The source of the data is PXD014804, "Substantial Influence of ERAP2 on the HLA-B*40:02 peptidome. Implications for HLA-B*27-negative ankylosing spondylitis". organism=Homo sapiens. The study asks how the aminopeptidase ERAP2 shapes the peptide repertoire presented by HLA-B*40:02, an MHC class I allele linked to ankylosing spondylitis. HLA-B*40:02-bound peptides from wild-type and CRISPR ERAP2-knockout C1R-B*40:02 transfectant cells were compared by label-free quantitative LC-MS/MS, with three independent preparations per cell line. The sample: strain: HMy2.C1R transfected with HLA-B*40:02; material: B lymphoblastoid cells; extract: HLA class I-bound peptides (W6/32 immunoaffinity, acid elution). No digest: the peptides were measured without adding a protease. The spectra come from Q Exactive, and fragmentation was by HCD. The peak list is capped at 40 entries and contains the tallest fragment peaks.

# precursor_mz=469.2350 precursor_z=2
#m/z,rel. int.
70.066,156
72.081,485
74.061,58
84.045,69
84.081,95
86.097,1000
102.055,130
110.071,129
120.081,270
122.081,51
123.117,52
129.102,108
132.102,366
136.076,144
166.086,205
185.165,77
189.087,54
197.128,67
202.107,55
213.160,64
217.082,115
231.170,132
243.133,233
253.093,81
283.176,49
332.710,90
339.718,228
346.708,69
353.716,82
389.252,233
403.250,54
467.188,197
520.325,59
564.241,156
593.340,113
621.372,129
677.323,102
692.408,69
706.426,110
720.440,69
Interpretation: HDVDPIEL (high)
Elemental formula: C41H64N10O15
Intensity explained: 52%
Bond coverage: 5 of 7
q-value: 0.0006
Neutral mass: 936.455 Da
Peak assignments:
132.10  y_1
253.09  b_2
467.19  b_4
564.24  b_5
677.32  b_6
243.13  y_2-18
70.07  imm. P
72.08  imm. V
84.05  imm. E-18
86.10  imm. L/I
102.06  imm. E
110.07  imm. H